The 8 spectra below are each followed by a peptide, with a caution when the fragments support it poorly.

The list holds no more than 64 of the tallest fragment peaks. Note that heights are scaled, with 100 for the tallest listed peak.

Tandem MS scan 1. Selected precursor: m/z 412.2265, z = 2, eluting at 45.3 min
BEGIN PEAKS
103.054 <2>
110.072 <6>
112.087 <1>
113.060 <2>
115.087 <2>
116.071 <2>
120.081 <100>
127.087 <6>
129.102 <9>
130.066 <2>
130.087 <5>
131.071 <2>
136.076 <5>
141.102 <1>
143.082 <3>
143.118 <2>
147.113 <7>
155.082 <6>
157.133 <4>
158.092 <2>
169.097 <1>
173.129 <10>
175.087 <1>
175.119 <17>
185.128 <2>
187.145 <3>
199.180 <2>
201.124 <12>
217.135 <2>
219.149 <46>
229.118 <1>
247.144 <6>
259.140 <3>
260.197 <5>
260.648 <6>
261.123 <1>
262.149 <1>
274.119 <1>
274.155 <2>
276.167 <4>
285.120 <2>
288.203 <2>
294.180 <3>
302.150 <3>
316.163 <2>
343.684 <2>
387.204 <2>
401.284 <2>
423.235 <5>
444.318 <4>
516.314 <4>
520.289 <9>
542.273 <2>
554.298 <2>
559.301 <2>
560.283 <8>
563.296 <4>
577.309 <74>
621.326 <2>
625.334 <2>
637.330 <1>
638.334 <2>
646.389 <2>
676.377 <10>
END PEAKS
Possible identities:
1) FVGPFTR	very strong
Peak labels: 175.119 y1, 276.167 y2, 423.235 y3, 520.289 y4, 260.648 y4^2+, 577.309 y5, 676.377 y6, 247.144 b2, 158.092 y1-17, 259.140 y2-17, 559.301 y5-18, 560.283 y5-17, 219.149 a2, 127.087 int GP-28, 155.082 int GP, 302.150 int GPF, 112.087 imm. R-17, 120.081 imm. F

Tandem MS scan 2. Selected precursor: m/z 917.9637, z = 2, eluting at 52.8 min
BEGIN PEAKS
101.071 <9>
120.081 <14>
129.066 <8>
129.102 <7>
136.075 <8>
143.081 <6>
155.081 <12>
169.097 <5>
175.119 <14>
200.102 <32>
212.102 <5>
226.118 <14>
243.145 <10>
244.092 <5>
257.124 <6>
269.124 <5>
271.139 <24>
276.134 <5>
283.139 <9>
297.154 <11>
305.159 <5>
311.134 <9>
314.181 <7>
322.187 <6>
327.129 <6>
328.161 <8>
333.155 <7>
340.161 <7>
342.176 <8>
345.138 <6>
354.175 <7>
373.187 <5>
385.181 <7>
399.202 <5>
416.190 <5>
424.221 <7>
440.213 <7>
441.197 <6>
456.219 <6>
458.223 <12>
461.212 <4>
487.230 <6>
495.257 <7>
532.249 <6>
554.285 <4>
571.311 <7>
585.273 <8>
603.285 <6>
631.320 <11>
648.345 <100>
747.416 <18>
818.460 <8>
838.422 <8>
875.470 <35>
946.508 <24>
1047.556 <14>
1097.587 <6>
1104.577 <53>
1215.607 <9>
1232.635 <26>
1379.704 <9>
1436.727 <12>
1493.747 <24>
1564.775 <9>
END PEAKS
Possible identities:
1) GAAAAGGFQGTAGAVPTQFR	very strong
Peak labels: 175.119 y1, 322.187 y2, 648.345 y5, 747.416 y6, 875.470 y8, 946.508 y9, 1047.556 y10, 1104.577 y11, 1232.635 y12, 1379.704 y13, 1436.727 y14, 1493.747 y15, 1564.775 y16, 129.066 b2, 200.102 b3, 271.139 b4, 342.176 b5, 399.202 b6, 456.219 b7, 603.285 b8, 305.159 y2-17, 631.320 y5-17, 1215.607 y12-17, 585.273 b8-18, 101.071 a2, 243.145 a4, 314.181 a5, 143.081 int AA, 257.124 int AAGG, 276.134 int FQ, 333.155 int GFQ, 120.081 imm. F

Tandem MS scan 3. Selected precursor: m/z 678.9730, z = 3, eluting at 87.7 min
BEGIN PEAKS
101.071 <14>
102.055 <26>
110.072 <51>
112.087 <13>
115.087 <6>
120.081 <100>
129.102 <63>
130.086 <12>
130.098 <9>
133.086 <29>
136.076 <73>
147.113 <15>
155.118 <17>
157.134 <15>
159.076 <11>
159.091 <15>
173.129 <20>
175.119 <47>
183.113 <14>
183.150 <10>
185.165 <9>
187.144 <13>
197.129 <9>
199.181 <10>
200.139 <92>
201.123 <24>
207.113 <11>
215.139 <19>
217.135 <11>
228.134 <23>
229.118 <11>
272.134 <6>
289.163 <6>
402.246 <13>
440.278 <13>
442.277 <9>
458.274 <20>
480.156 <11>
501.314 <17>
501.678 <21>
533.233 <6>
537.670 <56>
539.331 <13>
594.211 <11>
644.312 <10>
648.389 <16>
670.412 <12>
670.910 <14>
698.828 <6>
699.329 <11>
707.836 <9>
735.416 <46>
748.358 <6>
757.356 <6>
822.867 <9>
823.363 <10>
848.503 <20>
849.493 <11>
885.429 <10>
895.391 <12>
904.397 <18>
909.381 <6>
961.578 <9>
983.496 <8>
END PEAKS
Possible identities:
1) NIYDDEGNDLLSFVINR, carrying a calcium ion in place of two protons (+37.947 Da) at an undetermined site	strong
Peak labels: 175.119 y1, 289.163 y2, 402.246 y3, 501.314 y4, 648.389 y5, 735.416 y6, 848.503 y7, 961.578 y8, 707.836 y12^2+, 822.867 y14^2+, 904.397 y15^2+, 228.134 b2, 272.134 y2-17, 698.828 y12-18^2+, 699.329 y12-17^2+, 895.391 y15-18^2+, 200.139 a2, 173.129 int LS-28, 183.113 int LS-18, 201.123 int LS, 102.055 imm. E, 112.087 imm. R-17, 120.081 imm. F, 136.076 imm. Y, 823.363 y14^2+ M+1

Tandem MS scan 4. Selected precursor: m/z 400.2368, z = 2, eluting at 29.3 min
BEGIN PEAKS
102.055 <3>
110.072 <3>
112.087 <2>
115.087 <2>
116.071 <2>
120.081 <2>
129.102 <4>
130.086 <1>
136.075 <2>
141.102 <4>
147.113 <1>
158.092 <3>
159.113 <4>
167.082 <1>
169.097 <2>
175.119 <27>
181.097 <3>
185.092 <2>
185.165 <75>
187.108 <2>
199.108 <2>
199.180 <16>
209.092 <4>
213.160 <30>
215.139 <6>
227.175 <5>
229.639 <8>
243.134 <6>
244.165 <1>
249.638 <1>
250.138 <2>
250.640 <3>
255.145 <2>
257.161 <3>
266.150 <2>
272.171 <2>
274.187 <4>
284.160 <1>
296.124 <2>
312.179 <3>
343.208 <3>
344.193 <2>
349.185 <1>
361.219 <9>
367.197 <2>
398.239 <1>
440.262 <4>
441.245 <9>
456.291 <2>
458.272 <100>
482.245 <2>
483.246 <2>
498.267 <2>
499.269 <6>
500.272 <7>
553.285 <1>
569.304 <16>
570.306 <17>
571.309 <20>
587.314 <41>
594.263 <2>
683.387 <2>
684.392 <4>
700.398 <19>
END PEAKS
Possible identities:
1) VLEPSVR	very strong
Peak labels: 175.119 y1, 274.187 y2, 361.219 y3, 458.272 y4, 229.639 y4^2+, 587.314 y5, 700.398 y6, 213.160 b2, 158.092 y1-17, 257.161 y2-17, 343.208 y3-18, 344.193 y3-17, 440.262 y4-18, 441.245 y4-17, 569.304 y5-18, 185.165 a2, 159.113 int SV-28, 167.082 int PS-18, 169.097 int SV-18, 185.092 int PS, 187.108 int SV, 215.139 int LE-28, 243.134 int LE, 266.150 int PSV-18, 284.160 int PSV, 102.055 imm. E, 112.087 imm. R-17

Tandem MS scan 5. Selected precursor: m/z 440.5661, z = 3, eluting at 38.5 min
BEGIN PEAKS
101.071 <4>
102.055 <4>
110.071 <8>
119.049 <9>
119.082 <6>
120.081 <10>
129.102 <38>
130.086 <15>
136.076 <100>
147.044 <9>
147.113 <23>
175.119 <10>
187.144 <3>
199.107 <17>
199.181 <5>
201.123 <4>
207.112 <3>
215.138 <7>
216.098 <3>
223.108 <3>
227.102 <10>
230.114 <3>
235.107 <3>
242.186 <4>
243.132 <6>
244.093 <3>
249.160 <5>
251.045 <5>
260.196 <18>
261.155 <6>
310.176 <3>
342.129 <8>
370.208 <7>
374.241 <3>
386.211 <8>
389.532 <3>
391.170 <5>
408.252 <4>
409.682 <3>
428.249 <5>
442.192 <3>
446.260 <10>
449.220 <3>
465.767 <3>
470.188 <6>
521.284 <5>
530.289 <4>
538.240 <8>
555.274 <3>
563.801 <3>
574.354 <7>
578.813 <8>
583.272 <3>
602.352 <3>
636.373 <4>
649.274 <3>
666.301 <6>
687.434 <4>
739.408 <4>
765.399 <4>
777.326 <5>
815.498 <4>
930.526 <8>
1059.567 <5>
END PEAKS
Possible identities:
1) TNGTEELKGELK picked at isotope +1	very strong
Peak labels: 147.113 y1, 260.196 y2, 446.260 y4, 574.354 y5, 687.434 y6, 216.098 b2, 129.102 y1-18, 130.086 y1-17, 242.186 y2-18, 428.249 y4-18, 102.055 imm. E

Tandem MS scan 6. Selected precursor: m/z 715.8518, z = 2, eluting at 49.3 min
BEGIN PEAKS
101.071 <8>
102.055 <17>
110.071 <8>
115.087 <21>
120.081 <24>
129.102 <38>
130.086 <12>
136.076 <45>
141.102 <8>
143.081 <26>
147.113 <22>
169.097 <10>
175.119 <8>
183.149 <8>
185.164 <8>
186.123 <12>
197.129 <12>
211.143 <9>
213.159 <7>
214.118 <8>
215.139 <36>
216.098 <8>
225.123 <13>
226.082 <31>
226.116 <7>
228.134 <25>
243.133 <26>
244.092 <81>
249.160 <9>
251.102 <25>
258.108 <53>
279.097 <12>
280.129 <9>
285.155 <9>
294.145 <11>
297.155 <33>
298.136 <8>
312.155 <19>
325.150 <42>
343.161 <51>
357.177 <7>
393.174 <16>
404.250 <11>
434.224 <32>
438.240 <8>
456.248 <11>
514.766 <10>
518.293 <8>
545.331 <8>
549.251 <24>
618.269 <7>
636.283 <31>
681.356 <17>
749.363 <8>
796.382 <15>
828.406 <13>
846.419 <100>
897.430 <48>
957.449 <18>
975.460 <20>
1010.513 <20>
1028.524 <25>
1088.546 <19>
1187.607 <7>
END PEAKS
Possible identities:
1) ENVLEPLSN(+0.98)GTEK	very strong
Peak labels: 147.113 y1, 434.224 y4, 549.251 y5, 636.283 y6, 749.363 y7, 846.419 y8, 975.460 y9, 1088.546 y10, 1187.607 y11, 244.092 b2, 343.161 b3, 456.248 b4, 129.102 y1-18, 130.086 y1-17, 618.269 y6-18, 828.406 y8-18, 957.449 y9-18, 226.082 b2-18, 325.150 b3-18, 102.055 a1, 216.098 a2, 183.149 int PL-28, 185.164 int VL-28, 186.123 int NV-28, 211.143 int PL, 213.159 int VL, 214.118 int NV, 215.139 int LE-28, 225.123 int LE-18, 243.133 int LE

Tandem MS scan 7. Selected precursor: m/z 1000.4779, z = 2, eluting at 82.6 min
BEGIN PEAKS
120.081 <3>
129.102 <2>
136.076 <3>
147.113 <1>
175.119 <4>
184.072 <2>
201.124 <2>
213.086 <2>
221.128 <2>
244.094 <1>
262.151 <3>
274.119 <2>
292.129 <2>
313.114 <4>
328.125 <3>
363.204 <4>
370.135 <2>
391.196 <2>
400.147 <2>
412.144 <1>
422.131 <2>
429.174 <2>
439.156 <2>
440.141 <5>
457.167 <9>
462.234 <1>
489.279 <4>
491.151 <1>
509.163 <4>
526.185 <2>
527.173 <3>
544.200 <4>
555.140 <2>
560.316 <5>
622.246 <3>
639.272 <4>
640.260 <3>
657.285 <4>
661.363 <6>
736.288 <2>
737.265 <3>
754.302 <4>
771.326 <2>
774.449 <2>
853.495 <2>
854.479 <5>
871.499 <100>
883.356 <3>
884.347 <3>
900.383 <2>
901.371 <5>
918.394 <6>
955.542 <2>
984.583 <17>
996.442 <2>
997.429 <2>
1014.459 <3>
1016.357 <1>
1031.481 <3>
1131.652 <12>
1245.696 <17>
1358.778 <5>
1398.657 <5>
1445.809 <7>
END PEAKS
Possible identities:
1) SGS(+79.97)NESLNFIPLTANLSR	weak
2) S(+79.97)GSNESLNFIPLTANLSR	weak
These differ only in where the modification sits.
Peak labels (top candidate): 175.119 y1, 262.151 y2, 489.279 y4, 560.316 y5, 661.363 y6, 774.449 y7, 871.499 y8, 984.583 y9, 1131.652 y10, 1245.696 y11, 1358.778 y12, 1445.809 y13, 555.140 b5, 853.495 y8-18, 854.479 y8-17, 328.125 b4-98, 457.167 b5-98, 544.200 b6-98, 657.285 b7-98, 771.326 b8-98, 918.394 b9-98, 1031.481 b10-98, 201.124 int SL, 244.094 int NE, 462.234 int SLNF, 120.081 imm. F

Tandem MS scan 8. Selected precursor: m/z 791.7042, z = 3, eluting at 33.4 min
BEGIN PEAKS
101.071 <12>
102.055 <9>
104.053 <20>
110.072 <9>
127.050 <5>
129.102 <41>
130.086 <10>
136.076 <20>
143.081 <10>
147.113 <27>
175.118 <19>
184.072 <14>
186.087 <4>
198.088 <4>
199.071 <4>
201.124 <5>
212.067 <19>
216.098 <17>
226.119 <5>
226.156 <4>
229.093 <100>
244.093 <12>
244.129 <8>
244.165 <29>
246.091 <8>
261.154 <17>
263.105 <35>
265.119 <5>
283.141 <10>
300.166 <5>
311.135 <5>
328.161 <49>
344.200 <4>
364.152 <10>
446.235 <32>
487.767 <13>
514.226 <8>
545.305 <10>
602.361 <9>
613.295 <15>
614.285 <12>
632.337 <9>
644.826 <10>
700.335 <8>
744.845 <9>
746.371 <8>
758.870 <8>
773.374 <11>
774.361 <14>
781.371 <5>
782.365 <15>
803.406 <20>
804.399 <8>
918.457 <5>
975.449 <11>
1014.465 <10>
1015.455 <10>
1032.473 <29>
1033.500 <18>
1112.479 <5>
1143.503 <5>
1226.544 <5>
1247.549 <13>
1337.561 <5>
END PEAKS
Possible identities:
1) NNVPTGGSNVSVSQGGN(+0.98)GNSVGQNK	strong
Peak labels: 147.113 y1, 261.154 y2, 446.235 y4, 545.305 y5, 632.337 y6, 746.371 y7, 803.406 y8, 975.449 y10, 1032.473 y11, 1247.549 y13, 229.093 b2, 328.161 b3, 129.102 y1-18, 130.086 y1-17, 244.129 y2-17, 1014.465 y11-18, 1015.455 y11-17, 1143.503 y12-17, 212.067 b2-17, 311.135 b3-17, 300.166 a3, 186.087 int QG, 198.088 int SQ-18, 216.098 int SQ, 514.226 int PTGGSN, 101.071 imm. Q

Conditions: Species sampled: Drosophila melanogaster. The peptides come from proteins digested with trypsin. Data were collected with HCD fragmentation on Q Exactive.